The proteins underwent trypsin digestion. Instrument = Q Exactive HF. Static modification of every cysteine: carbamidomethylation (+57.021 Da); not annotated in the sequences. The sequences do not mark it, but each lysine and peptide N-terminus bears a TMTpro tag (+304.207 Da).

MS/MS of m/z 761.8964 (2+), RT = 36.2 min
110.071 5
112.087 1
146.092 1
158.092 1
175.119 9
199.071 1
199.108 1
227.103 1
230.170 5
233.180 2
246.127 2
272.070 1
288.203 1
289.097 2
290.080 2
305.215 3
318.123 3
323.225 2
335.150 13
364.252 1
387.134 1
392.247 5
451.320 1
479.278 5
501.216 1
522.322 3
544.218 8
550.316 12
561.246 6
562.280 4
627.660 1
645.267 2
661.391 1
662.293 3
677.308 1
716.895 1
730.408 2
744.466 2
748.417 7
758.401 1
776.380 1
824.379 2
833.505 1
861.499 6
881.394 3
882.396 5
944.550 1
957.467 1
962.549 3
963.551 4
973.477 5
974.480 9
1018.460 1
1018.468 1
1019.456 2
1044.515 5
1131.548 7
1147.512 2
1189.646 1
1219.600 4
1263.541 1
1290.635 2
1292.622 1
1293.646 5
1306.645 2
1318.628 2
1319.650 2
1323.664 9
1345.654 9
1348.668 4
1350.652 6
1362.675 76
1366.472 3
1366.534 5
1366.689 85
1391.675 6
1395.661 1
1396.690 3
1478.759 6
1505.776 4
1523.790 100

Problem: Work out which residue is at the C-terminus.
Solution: Arginine (R)

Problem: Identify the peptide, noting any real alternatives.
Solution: SSAPTITPECR [99%]

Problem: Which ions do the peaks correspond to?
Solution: Imm-R-17 at 112.087; y1-17 at 158.092; y1 at 175.119; whole tag at 305.215; y2-17 at 318.123; y2 at 335.150; a1 at 364.252; int(PEC) at 387.134; b1 at 392.247; b2 at 479.278; a3 at 522.322; y4-17 at 544.218; b3 at 550.316; y4 at 561.246; y5-17 at 645.267; y5 at 662.293; b5-18 at 730.408; b5 at 748.417; a6 at 833.505; b6 at 861.499; b7 at 962.549; y8 at 973.477; y9 at 1044.515; y10 at 1131.548; b10 at 1348.668

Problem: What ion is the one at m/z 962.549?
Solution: Assignment for m/z 962.549: b7, i.e. the first 7 residues (SSAPTIT), charge 1+.